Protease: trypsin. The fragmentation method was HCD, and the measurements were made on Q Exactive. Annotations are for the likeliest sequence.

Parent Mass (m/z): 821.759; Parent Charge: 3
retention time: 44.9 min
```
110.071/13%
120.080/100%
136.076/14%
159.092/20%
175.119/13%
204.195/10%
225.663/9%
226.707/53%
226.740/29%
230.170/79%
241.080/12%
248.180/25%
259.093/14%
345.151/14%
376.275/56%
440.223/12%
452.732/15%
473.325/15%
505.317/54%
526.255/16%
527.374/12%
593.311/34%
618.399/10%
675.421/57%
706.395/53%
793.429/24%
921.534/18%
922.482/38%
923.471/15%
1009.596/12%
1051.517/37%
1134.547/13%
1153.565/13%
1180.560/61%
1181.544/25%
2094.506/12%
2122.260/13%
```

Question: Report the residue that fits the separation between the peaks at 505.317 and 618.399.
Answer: The match is leucine or isoleucine (L/I): gap 113.082, residue mass 113.084.

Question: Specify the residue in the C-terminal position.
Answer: Residue: lysine (K).

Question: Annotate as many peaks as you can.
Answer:
  376.28 y1+ +K[TMT6plex]
  505.32 y2+ +E
  618.40 y3+ +I
  675.42 y4+ +G
  593.31 b3+ +[TMT6plex]-EAY
  706.40 b4+ +L
  793.43 b5+ +S
  922.48 b6+ +E
  1051.52 b7+ +E
  1180.56 b8+ +E
  241.08 EE-H2O internal
  259.09 EE internal
  120.08 imm(F)
  136.08 imm(Y)
  230.17 intact tag
  923.47 b6+ isotope
  1181.54 b8+ isotope

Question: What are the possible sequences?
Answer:
* [TMT6plex]-EAYLSEEEFQSVFGIEK[TMT6plex] (prob. 0.99)